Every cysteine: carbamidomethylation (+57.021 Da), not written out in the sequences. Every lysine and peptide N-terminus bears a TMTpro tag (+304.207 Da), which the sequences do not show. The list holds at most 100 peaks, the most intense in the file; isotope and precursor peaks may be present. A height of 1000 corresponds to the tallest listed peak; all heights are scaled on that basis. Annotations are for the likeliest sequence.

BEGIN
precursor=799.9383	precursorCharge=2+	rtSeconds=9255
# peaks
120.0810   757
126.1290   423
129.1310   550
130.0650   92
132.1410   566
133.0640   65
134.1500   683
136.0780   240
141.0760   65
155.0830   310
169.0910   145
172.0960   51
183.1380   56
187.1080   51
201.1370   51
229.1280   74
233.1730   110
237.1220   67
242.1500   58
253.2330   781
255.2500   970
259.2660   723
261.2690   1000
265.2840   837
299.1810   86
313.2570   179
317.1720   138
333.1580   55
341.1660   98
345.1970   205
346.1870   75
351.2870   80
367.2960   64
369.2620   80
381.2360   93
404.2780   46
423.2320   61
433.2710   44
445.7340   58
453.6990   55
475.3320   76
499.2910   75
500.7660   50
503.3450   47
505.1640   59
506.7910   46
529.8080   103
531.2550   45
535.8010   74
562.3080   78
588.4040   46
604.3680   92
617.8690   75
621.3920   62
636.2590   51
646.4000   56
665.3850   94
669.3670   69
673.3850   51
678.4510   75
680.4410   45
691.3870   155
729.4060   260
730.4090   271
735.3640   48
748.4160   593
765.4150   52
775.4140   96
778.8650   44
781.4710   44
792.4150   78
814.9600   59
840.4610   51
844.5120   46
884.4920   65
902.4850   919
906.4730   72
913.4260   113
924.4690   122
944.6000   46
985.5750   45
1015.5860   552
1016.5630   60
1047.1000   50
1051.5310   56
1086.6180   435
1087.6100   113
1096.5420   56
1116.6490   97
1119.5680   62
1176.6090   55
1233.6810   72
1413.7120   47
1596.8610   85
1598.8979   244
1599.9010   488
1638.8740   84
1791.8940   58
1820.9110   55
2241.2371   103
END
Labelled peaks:
404.2780 b1
604.3680 b3
691.3870 b4
748.4160 b5
902.4850 b7
1015.5860 b8
1086.6180 b9
1233.6810 b10
673.3850 b4-H2O
730.4090 b5-H2O
884.4920 b7-H2O
242.1500 int(GLA)
120.0810 immonium F
136.0780 immonium Y
126.1290 reporter ion
129.1310 reporter ion
132.1410 reporter ion
134.1500 reporter ion
Proposed sequence: VAESGPGLAFIAY (confidence 99%)
Mods: only the fixed ones
Elemental formula: C69[13C]7H116N14[15N]2O21
Matched intensity: 37%
Bonds covered: 8 of 12
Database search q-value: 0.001
Termini: one end was not made by the enzyme
Residues whose order the peaks leave open: A2-E3, P6-G7, I11-Y13

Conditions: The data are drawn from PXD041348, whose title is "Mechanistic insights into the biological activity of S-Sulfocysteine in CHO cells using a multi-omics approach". Sample from Cricetulus griseus. Sample conditions: run type: fraction series; strain: CHO-K1 GS; material: cells; extract: tryptic peptides, high pH reversed-phase fraction; fraction: fraction 3. Peptides were produced with trypsin as the protease. The experiment used timsTOF Pro as its mass spectrometer.